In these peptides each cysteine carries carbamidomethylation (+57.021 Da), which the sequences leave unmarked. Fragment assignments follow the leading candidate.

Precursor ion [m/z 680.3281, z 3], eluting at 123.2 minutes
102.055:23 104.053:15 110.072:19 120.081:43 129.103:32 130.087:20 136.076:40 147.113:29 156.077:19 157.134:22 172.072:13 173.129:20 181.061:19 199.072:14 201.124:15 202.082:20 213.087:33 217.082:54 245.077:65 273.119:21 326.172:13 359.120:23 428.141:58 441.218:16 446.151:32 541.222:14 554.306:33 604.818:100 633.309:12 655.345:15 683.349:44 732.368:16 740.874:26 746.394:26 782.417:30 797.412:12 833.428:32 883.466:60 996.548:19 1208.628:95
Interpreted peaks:
102.055: immonium E
110.072: immonium H
156.077: y1
172.072: internal NG
173.129: internal SI-CO
201.124: internal SI
202.082: internal NS
213.087: internal PD
217.082: a2
245.077: b2
273.119: internal NGT
326.172: internal PDI
359.120: b3
428.141: b4-H2O
441.218: y3
446.151: b4
541.222: b5-H2O
554.306: y4
604.818: y10 2+
655.345: y11 2+
683.349: y5
740.874: y13 2+
782.417: y6
797.412: y14 2+
883.466: y7
996.548: y8
1208.628: y10
Sequences that fit:
1. DENSINGTPDITVEIREH | almost certain
Chemical formula: C84H135N25O34; Calculated monoisotopic mass: 2037.9603 Da; Error: +1.1 ppm; Intensity explained: 74%; Bonds covered: 13 of 17; Organism: Homo sapiens; Precursor neutral mass: 2037.962 Da; Residues whose order the peaks leave open: D1-E2, N6-G7, P9-D10, R16-E17

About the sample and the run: organism=Homo sapiens. Sample details: method: Q Exactive, LC-MS/MS. The peptide ions were fragmented by HCD.